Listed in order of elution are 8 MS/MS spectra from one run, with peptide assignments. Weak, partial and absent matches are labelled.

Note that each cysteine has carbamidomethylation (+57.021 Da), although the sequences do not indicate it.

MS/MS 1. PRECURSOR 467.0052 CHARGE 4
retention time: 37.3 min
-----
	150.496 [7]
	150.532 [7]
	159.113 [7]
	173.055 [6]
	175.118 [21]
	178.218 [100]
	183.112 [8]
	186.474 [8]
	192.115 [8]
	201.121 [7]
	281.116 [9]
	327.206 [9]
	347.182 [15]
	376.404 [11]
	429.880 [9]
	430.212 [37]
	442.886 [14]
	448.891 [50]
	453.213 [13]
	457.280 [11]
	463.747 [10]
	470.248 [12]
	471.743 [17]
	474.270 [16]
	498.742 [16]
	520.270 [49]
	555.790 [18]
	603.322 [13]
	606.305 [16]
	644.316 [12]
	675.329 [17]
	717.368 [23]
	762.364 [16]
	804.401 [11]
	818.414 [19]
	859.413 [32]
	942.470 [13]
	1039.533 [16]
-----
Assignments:
175.118 → y1 +R
470.248 → y4 +GHT
942.470 → y7 +TEK[GG]
471.743 → y7^2+
1039.533 → y8 +P
520.270 → y8^2+
347.182 → y8^3+
555.790 → y9^2+ +A
457.280 → b3 +K[GG]IT
First choice: K[GG]ITIGQAPTEK[GG]GHTR, 0.40; something unlisted, 0.60

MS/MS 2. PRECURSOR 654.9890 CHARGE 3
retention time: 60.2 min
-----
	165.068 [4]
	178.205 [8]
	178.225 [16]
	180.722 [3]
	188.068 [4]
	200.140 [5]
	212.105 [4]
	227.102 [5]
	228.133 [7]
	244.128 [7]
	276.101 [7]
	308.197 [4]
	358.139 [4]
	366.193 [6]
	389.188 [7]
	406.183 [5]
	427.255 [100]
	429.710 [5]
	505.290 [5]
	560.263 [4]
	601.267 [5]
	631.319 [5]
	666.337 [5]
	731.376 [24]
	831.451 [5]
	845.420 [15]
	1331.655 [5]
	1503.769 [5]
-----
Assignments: no ion series assigned
First choice: not identified

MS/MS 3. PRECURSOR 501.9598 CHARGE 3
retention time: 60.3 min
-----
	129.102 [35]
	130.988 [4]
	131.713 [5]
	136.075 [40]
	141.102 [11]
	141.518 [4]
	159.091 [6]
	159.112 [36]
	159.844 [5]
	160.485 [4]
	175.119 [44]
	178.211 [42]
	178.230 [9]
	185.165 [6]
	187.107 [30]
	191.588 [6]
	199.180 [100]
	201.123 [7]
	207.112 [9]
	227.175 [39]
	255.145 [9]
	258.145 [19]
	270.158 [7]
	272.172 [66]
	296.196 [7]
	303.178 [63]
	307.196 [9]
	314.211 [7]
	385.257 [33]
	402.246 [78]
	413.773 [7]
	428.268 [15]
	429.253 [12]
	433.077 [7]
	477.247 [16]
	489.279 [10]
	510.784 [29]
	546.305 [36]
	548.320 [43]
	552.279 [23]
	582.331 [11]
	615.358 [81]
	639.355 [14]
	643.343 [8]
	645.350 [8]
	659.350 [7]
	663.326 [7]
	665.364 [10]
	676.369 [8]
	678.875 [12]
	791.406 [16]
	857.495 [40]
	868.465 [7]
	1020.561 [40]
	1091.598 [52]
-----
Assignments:
175.119 → y1 +R
303.178 → y3 +GA
402.246 → y4 +V
615.358 → y6 +NV
857.495 → y7 +K[GG]
429.253 → y7^2+
1020.561 → y8 +Y
510.784 → y8^2+
1091.598 → y9 +A
546.305 → y9^2+
639.355 → y11^2+ +SV
227.175 → b2 +LL
314.211 → b3 +S
296.196 → b3-H2O
199.180 → a2
159.112 → int(SV-CO)
187.107 → int(SV)
201.123 → int(LS)
258.145 → int(SVA)
477.247 → int(AYK[GG])
136.075 → imm. Y
First choice: LLSVAYK[GG]NVVGAR, 0.99
Modified residues: a diglycine remnant of ubiquitin on K7
Bond coverage: 9 of 12

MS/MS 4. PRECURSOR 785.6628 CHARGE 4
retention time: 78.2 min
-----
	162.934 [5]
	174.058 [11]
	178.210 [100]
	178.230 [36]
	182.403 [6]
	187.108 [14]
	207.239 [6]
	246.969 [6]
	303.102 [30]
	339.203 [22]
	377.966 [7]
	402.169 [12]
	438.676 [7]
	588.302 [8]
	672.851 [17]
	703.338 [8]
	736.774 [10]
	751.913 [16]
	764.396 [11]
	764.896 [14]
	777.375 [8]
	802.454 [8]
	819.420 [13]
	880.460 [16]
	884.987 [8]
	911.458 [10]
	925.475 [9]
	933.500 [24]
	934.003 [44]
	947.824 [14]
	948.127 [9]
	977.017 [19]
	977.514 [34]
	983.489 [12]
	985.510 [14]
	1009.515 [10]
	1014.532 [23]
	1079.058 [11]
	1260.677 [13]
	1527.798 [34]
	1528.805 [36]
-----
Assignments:
1260.677 → y11
751.913 → y12^2+ +K[GG]
1079.058 → y18^2+
187.108 → b2 +VS
983.489 → b9
819.420 → b15^2+
First choice: VSLDVNHFAPDELTVK[GG]TKDGVVEITGK[GG], 0.20; VSLDVNHFAPDELTVK[GG]TK[GG]DGVVEITGK, 0.15; something unlisted, 0.65
The doubt is over which residue is modified.

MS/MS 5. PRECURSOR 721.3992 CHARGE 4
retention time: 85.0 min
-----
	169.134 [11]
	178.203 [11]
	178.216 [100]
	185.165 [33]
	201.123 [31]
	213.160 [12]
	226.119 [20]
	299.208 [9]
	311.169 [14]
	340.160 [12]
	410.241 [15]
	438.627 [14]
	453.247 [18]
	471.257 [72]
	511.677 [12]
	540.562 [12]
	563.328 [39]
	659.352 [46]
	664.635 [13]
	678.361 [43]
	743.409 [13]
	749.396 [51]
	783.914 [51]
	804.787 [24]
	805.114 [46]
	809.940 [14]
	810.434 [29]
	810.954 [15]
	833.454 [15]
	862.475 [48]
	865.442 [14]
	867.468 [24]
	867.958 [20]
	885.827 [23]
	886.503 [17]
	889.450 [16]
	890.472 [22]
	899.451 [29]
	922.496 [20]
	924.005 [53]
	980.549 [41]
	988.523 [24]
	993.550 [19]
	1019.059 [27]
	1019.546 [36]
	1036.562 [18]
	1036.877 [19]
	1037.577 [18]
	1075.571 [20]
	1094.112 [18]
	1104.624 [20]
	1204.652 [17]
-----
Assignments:
563.328 → y5
678.361 → y6 +D
749.396 → y7 +A
862.475 → y8 +L
1104.624 → y9 +K[GG]
809.940 → y14^2+
867.468 → y15^2+ +D
924.005 → y16^2+ +I
980.549 → y17^2+ +L
1094.112 → y19^2+ +NL
804.787 → y21^3+ +PQ
471.257 → b3 +DLK[GG]
1036.562 → b8
833.454 → b14^2+
453.247 → b3-H2O
1019.546 → b8-NH3
201.123 → a2
226.119 → int(PQ)
340.160 → int(PQN)
805.114 → y21^3+ M+1
First choice: DLK[GG]PQNLLIDDKGTIK[GG]LADFGLAR, 0.85; DLK[GG]PQNLLIDDK[GG]GTIKLADFGLAR, 0.05
The doubt is over which residue is modified.
Modified residues: a diglycine remnant of ubiquitin on K3 and a diglycine remnant of ubiquitin on K16
Bond coverage: 12 of 23

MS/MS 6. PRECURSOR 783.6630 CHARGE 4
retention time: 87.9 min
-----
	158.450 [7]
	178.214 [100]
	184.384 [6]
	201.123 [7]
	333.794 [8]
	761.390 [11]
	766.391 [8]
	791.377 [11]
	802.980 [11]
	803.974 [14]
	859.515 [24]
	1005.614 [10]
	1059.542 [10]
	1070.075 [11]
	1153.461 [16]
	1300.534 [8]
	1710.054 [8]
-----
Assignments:
791.377 → y7
1153.461 → y10 +SDC
1300.534 → y11 +F
802.980 → b15^2+
859.515 → b16^2+ +I
First choice: GIK[GG]PVTLELGGKSPLIIFSDCDMNNAVK as its M+1 isotope, 0.30; GIKPVTLELGGK[GG]SPLIIFSDCDMNNAVK as its M+1 isotope, 0.30; something unlisted, 0.40
The doubt is over which residue is modified.

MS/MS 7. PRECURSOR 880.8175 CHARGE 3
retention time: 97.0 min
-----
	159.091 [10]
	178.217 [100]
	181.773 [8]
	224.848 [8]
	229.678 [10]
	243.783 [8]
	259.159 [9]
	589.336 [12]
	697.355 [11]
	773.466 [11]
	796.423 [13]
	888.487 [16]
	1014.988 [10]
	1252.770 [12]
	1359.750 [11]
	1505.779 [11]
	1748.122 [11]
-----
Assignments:
589.336 → y4
773.466 → y6 +AI
888.487 → y7 +D
1505.779 → y12
First choice: LAK[GG]ENAPAIIFIDEIDAIATK[GG]R, 0.35; something unlisted, 0.65

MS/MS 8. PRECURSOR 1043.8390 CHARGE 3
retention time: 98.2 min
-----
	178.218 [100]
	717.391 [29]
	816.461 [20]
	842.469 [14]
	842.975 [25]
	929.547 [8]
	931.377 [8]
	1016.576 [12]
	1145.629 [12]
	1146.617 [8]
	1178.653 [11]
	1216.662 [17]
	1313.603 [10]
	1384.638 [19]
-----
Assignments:
717.391 → y7
816.461 → y8 +V
929.547 → y9 +L
1016.576 → y10 +S
1145.629 → y11 +E
1216.662 → y12 +A
First choice: EYGMIYLGK[GG]DTN[Deamidated]GENIAESLVAEGLATR, 0.50; EYGMIYLGK[GG]DTNGEN[Deamidated]IAESLVAEGLATR, 0.10; something unlisted, 0.40

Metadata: The biological source of the sample is Homo sapiens. Experimental condition: strain: HEK293T; material: cells; genotype: mysterin wild type overexpression; extract: K-ε-GG ubiquitin remnant peptide enrichment. Cleavage enzyme: trypsin. Recorded with HCD fragmentation (instrument: Orbitrap Fusion Lumos).